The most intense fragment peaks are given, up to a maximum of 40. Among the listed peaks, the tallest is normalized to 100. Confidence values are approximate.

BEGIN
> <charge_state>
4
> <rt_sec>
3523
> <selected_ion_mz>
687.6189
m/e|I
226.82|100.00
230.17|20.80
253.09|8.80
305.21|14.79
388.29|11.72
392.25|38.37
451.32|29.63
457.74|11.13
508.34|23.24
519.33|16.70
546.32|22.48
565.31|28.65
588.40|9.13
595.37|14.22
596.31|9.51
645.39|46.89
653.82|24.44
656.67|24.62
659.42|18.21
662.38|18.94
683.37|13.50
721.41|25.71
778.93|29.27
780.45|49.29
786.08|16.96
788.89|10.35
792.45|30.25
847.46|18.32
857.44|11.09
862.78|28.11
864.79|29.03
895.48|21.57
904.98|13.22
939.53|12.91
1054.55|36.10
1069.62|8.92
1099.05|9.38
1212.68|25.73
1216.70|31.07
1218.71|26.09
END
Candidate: [TMTpro]-SPGVFFDHDGGK[TMTpro]N[Deamidated]NASGK[TMTpro]
Estimated probability: 0.95
Lower-ranked matches: none in contention
Chemical formula: C103[13C]21H190N26[15N]6O37 | Precursor error: -1.1 ppm | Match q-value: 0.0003 | Measured neutral mass: 2746.446 Da
Annotation: {"int DH": 253.09, "whole tag": 305.21, "b1+": 392.25, "y1+": 451.32, "y2+": 508.34, "b3+": 546.32, "y11+++": 565.31, "y3+": 595.37, "b8++": 596.31, "b4+": 645.39, "b9++": 653.82, "b13+++": 656.67, "int K[TMTpro]N[Deamidated]N": 662.38, "precursor-NH3++++": 683.37, "y9++": 721.41, "y10++": 778.93, "y5+": 780.45, "y17+++": 786.08, "b5+": 792.45, "y11++": 847.46, "y6+": 895.48, "y12++": 904.98, "b6+": 939.53, "b7+": 1054.55}

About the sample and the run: Enzymatic digestion was performed using trypsin. Instrument used: Orbitrap Fusion Lumos.